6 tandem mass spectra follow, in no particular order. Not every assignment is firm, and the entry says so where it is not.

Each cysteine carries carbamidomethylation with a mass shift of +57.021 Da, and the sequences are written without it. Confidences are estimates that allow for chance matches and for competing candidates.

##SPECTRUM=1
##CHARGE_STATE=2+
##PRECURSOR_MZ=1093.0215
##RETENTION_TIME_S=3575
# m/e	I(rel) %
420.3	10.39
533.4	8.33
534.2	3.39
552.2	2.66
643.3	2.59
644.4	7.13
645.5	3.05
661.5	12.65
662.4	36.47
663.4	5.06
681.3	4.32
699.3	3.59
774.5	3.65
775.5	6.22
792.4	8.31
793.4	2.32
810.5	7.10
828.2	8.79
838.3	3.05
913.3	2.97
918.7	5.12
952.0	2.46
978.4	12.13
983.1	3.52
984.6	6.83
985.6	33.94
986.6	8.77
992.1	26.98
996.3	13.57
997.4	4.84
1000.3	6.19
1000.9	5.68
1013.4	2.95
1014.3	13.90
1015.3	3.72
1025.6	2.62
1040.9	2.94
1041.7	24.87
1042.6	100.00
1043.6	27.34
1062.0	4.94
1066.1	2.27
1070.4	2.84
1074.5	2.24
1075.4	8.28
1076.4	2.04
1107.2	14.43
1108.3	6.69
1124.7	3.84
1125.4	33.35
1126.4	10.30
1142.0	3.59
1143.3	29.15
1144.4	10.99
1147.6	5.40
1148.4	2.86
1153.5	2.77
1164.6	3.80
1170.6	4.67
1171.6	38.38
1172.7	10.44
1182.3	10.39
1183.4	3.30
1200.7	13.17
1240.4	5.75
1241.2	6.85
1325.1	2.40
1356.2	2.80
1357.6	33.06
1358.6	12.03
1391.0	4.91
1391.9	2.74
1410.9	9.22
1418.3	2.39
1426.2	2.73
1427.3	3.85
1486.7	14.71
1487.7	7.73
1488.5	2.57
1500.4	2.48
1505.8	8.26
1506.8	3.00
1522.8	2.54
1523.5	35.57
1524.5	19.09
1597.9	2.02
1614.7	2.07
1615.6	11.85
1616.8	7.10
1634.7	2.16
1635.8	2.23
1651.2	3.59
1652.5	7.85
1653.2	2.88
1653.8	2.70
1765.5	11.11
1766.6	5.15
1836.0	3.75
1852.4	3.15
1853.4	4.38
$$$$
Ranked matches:
* TTFGYEEWEGPLIQ[Deamidated]ISGEK, secure, 98%
Modifications: deamidation on Q14; Chemical formula: C100H145N21O34; Cleavages seen: 11 of 18
Peak annotations: 420.3 is y4, 533.4 is y5 +I, 662.4 is y6 +Q[Deamidated], 775.5 is y7 +I, 985.6 is y9 +PL, 1042.6 is y10 +G, 1171.6 is y11 +E, 1357.6 is y12 +W, 1486.7 is y13 +E, 1615.6 is y14 +E, 992.1 is y17(2+) +FGY, 699.3 is b6, 828.2 is b7 +E, 1014.3 is b8 +W, 1143.3 is b9 +E, 1523.5 is b13, 1765.5 is b15 +Q[Deamidated]I, 1025.6 is y10-17, 1153.5 is y11-18, 552.2 is b5-18, 681.3 is b6-18, 996.3 is b8-18, 1125.4 is b9-18, 1182.3 is b10-18, 1505.8 is b13-18, 1634.7 is b14-18, 534.2 is y5 13C, 663.4 is y6 13C, 986.6 is y9 13C, 997.4 is b8-18 13C, 1015.3 is b8 13C, 1043.6 is y10 13C, 1126.4 is b9-18 13C, 1144.4 is b9 13C, 1172.7 is y11 13C, 1183.4 is b10-18 13C, 1358.6 is y12 13C, 1487.7 is y13 13C, 1506.8 is b13-18 13C, 1524.5 is b13 13C, 1616.8 is y14 13C, 1635.8 is b14-18 13C, 1766.6 is b15 13C

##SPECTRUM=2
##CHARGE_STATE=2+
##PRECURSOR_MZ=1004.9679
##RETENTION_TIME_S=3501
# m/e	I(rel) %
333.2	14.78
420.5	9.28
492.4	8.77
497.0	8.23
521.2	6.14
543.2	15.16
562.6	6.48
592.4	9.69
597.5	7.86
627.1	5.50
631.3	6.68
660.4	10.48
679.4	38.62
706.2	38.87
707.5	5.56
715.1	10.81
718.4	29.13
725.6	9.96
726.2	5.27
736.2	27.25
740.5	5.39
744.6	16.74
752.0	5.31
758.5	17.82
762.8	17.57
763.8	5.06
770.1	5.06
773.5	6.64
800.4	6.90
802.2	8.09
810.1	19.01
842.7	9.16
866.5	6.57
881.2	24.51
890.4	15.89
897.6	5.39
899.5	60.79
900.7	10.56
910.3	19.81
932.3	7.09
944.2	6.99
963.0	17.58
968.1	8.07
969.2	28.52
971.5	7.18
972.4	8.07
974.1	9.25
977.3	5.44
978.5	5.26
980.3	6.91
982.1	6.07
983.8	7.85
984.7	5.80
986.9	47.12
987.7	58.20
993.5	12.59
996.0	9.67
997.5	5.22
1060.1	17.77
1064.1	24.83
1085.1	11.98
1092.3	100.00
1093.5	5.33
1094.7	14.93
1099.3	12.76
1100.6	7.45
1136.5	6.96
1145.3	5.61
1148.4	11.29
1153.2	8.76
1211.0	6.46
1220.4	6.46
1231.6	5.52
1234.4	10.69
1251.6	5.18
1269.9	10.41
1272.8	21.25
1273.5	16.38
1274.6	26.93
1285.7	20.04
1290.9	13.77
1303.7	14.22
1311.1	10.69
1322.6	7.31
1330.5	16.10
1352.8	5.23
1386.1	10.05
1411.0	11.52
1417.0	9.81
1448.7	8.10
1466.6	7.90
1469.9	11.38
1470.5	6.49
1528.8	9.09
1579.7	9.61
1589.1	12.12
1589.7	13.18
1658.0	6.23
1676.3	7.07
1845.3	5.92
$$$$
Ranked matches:
* [Formyl]-SDAQLYGFTVYGSATSWK, probable, 90%
Modifications: formylation on the N-terminus; Chemical formula: C92H129N21O30; Cleavages seen: 11 of 17
Peak annotations: 333.2 is y2 +WK, 521.2 is y4 +TS, 592.4 is y5 +A, 679.4 is y6 +S, 736.2 is y7 +G, 899.5 is y8 +Y, 1466.6 is y13, 1579.7 is y14 +L, 543.2 is b5, 706.2 is b6 +Y, 910.3 is b8 +GF, 1273.5 is b11 +TVY, 1330.5 is b12 +G, 1589.7 is b15 +SAT, 980.3 is y9-18, 1092.3 is b10-18, 1470.5 is b14-18, 996.0 is precursor-18(2+)

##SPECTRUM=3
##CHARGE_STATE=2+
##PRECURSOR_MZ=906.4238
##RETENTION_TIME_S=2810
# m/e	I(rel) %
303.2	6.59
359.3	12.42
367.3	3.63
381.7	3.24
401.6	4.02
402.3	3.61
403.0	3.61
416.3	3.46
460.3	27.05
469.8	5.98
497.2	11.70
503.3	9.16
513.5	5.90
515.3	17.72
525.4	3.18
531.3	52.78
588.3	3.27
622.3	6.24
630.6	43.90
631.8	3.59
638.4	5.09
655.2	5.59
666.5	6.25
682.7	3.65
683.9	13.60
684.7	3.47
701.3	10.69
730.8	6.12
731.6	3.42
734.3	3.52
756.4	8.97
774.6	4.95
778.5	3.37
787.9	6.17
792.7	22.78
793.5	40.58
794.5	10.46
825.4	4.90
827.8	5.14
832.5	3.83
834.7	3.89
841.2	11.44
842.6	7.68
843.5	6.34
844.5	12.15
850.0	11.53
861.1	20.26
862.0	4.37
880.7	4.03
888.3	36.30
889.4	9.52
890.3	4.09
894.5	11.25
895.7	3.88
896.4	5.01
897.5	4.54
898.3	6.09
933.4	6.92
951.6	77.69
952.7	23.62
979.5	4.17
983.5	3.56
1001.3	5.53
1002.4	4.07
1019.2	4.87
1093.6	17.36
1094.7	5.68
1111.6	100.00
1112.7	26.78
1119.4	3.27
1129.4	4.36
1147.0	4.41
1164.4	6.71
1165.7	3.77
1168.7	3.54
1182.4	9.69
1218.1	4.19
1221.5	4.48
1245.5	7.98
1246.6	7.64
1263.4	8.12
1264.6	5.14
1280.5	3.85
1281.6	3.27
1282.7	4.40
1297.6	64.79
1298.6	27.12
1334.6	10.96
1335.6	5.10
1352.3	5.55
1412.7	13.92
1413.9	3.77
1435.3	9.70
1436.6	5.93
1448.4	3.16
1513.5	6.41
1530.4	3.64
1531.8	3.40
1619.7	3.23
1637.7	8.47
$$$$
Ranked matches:
* LN[Deamidated]GNDWCGTYVATIAR, favoured, 80%
* LNGN[Deamidated]DWCGTYVATIAR, outside chance, 15%
Peak annotations, assuming the first: 359.3 is y3 +IAR, 460.3 is y4 +T, 531.3 is y5 +A, 630.6 is y6 +V, 793.5 is y7 +Y, 894.5 is y8 +T, 951.6 is y9 +G, 1111.6 is y10 +C, 1297.6 is y11 +W, 1412.7 is y12 +D, 792.7 is y14(2+) +GN, 850.0 is y15(2+) +N[Deamidated], 515.3 is b5, 701.3 is b6 +W, 1182.4 is b10, 1637.7 is b15, 1093.6 is y10-18, 497.2 is b5-18, 1001.3 is b9-18, 1164.4 is b10-18, 1334.6 is b12-18, 1436.6 is b13-17, 1619.7 is b15-18, 794.5 is y7 13C, 895.7 is y8 13C, 952.7 is y9 13C, 1094.7 is y10-18 13C, 1112.7 is y10 13C, 1298.6 is y11 13C, 1413.9 is y12 13C

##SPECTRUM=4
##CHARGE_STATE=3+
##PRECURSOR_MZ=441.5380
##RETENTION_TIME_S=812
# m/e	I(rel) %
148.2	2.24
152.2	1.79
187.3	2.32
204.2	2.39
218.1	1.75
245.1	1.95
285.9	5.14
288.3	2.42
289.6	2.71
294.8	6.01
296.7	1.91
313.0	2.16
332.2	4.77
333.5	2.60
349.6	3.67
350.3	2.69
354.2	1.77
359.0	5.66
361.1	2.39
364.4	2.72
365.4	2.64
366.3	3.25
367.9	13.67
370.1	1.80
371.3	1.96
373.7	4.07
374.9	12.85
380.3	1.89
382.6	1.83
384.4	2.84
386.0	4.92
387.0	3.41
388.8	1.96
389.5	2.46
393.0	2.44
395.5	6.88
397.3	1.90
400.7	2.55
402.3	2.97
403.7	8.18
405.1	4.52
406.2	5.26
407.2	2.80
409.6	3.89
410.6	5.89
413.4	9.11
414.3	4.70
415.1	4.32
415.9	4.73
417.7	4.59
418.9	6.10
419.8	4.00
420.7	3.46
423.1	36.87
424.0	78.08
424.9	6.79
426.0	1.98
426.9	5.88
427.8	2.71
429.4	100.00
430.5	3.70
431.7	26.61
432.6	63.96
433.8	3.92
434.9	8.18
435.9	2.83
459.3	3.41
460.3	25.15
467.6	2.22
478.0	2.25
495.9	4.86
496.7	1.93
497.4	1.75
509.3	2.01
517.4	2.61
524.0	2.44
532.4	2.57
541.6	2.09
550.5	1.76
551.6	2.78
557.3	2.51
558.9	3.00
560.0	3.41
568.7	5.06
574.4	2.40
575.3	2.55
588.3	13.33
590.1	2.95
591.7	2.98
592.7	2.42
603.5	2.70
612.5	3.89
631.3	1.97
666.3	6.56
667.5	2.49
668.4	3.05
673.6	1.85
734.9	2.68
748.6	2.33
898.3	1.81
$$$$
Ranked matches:
* VSTTAN[Deamidated]CQGAQGK, favoured, 75%
* something else, outside chance, 25%
Peak annotations: 204.2 is y2 +GK, 332.2 is y3 +Q, 588.3 is y6 +QGA, 374.9 is y7(2+) +C, 575.3 is b6, 367.9 is b7(2+) +C, 432.6 is y8(2+) or b8(2+), 460.3 is y5 or b5

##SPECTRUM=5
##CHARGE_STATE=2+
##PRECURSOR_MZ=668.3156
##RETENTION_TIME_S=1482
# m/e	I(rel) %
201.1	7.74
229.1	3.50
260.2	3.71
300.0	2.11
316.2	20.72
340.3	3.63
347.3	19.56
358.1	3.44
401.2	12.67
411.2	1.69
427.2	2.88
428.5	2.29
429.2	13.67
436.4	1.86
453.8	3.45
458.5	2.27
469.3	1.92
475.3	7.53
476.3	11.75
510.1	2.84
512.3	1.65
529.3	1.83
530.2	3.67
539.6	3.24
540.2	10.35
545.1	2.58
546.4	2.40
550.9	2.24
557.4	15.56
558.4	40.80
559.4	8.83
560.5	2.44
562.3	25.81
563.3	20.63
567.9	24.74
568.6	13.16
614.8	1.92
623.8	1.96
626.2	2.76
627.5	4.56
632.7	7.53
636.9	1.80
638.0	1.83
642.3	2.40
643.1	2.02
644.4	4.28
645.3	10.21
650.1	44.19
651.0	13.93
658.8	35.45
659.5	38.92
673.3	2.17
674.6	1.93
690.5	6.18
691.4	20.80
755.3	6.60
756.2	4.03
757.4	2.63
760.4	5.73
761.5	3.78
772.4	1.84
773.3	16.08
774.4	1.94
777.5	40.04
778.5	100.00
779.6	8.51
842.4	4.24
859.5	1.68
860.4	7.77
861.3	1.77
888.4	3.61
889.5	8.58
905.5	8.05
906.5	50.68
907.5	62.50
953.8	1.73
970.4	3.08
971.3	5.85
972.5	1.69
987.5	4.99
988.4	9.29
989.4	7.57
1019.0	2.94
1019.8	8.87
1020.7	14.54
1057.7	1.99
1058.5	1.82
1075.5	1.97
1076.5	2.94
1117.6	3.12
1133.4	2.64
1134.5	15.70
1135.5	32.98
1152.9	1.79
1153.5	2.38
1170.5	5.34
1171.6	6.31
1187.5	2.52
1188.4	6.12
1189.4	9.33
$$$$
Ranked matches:
* AEDLQ[Deamidated]SQSQ[Deamidated]SLK, probable, 90%
* AEDLQSQSQ[Deamidated]SLK via the M+1 peak, outside chance, 10%
Modifications: deamidation on Q5 and deamidation on Q9; Chemical formula: C54H90N14O25; Cleavages seen: 10 of 11; From protein: UVI-1 protein (BN1708_005060, A0A0G4MD48)
Peak annotations, assuming the first: 260.2 is y2 +LK, 347.3 is y3 +S, 476.3 is y4 +Q[Deamidated], 563.3 is y5 +S, 691.4 is y6 +Q, 778.5 is y7 +S, 907.5 is y8 +Q[Deamidated], 1020.7 is y9 +L, 1135.5 is y10 +D, 568.6 is y10(2+), 201.1 is b2 +AE, 316.2 is b3 +D, 429.2 is b4 +L, 558.4 is b5 +Q[Deamidated], 645.3 is b6 +S, 773.3 is b7 +Q, 860.4 is b8 +S, 1076.5 is b10 +Q[Deamidated]S, 1189.4 is b11 +L, 673.3 is y6-18, 760.4 is y7-18, 889.5 is y8-18, 1117.6 is y10-18, 411.2 is b4-18, 540.2 is b5-18, 755.3 is b7-18, 842.4 is b8-18, 1171.6 is b11-18, 401.2 is a4, 530.2 is a5, 659.5 is precursor-18(2+), 559.4 is b5 13C, 756.2 is b7-18 13C, 774.4 is b7 13C, 779.6 is y7 13C, 861.3 is b8 13C

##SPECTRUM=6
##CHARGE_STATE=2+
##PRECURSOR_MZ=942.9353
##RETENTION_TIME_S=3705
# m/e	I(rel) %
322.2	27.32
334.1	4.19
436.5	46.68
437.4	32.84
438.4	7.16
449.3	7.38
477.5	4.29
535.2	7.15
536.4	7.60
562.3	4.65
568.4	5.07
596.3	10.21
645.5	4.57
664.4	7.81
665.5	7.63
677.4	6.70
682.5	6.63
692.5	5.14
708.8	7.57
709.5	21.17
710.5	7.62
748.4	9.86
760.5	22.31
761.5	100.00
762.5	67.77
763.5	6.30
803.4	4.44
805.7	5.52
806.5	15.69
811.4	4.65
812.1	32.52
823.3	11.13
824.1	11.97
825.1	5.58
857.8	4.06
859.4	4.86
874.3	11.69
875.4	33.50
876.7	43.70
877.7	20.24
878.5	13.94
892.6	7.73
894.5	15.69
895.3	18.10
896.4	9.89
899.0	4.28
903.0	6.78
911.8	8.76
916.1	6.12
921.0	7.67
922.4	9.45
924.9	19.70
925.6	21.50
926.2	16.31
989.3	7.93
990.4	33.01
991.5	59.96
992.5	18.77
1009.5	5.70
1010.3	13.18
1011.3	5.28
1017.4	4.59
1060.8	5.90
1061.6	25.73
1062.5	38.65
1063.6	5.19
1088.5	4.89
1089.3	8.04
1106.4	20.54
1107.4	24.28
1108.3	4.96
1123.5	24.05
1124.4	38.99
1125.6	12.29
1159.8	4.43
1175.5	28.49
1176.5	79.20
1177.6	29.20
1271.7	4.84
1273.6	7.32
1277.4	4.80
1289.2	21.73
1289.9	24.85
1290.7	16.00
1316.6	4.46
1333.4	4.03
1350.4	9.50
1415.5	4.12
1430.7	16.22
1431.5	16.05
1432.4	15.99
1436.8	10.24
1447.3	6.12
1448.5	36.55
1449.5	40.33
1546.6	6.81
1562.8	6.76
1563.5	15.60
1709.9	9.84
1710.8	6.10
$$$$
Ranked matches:
* FDWFLNADN[Deamidated]PQ[Deamidated]VNFR, uncertain, 50%
* FDWFLNADN[Deamidated]PQVN[Deamidated]FR, outside chance, 30%
* FDWFLN[Deamidated]ADNPQ[Deamidated]VNFR, outside chance, 10%
* FDWFLN[Deamidated]ADNPQVN[Deamidated]FR, outside chance, 5%
Peak annotations, assuming the first: 322.2 is y2 +FR, 436.5 is y3 +N, 535.2 is y4 +V, 664.4 is y5 +Q[Deamidated], 761.5 is y6 +P, 876.7 is y7 +N[Deamidated], 991.5 is y8 +D, 1062.5 is y9 +A, 1176.5 is y10 +N, 645.5 is y11(2+) +L, 1436.8 is y12 +F, 812.1 is y13(2+) +W, 449.3 is b3 +FDW, 596.3 is b4 +F, 709.5 is b5 +L, 823.3 is b6 +N, 894.5 is b7 +A, 1009.5 is b8 +D, 1124.4 is b9 +N[Deamidated], 1350.4 is b11 +PQ[Deamidated], 1449.5 is b12 +V, 1563.5 is b13 +N, 859.4 is y7-17, 1271.7 is y11-18, 806.5 is b6-17, 1106.4 is b9-18, 1107.4 is b9-17, 1546.6 is b13-17, 568.4 is a4, 710.5 is b5 13C, 877.7 is y7 13C, 1063.6 is y9 13C, 1108.3 is b9-17 13C, 1125.6 is b9 13C, 1177.6 is y10 13C

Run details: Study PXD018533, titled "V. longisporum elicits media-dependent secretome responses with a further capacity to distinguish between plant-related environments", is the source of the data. organism=Verticillium longisporum. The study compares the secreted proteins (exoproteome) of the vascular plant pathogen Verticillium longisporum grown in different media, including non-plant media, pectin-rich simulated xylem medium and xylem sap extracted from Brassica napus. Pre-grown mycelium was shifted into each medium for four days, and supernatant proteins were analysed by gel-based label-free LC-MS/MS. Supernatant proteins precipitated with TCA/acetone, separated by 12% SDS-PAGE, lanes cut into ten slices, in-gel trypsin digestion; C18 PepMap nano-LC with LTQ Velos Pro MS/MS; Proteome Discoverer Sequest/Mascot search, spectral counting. Protein cleavage by trypsin. The instrument was LTQ Orbitrap Velos, and the fragmentation method was CID. Fragment m/z values are accurate only to about 0.5.